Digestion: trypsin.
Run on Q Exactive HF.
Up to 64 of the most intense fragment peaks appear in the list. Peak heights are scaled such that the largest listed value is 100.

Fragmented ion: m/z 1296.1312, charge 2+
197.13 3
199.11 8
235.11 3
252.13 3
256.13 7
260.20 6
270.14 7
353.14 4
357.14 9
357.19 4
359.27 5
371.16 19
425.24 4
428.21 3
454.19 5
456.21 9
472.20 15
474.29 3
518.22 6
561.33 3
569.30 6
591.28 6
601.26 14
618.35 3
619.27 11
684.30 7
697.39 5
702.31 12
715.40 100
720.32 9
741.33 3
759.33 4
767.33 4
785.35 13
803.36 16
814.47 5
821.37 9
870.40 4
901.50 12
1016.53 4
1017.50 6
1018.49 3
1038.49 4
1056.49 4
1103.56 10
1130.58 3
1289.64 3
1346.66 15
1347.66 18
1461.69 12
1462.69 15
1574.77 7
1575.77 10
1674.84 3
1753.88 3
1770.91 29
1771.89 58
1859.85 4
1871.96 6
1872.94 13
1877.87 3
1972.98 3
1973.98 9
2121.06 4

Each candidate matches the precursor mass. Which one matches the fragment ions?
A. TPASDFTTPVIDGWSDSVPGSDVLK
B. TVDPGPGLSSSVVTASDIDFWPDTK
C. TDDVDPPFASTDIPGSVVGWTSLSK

A
Tally of matched b and y ions: 22 for A, 0 for B and 1 for C.

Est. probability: 99%
Ion assignments: 260.20: y2, 359.27: y3, 474.29: y4, 561.33: y5, 618.35: y6, 715.40: y7, 814.47: y8, 901.50: y9, 1016.53: y10, 1103.56: y11, 1289.64: y12, 1346.66: y13, 1461.69: y14, 1574.77: y15, 1972.98: y19, 199.11: b2, 270.14: b3, 472.20: b5, 619.27: b6, 720.32: b7, 821.37: b8, 1130.58: b11, 697.39: y7-H2O, 1753.88: y17-NH3, 252.13: b3-H2O, 454.19: b5-H2O, 601.26: b6-H2O, 702.31: b7-H2O, 803.36: b8-H2O, 591.28: a6, 197.13: int PV, 256.13: int PAS, 371.16: int PASD, 425.24: int PVID, 456.21: int PGSDV, 518.22: int PASDF, 569.30: int PGSDVL, 1347.66: y13 iso1, 1462.69: y14 iso1, 1575.77: y15 iso1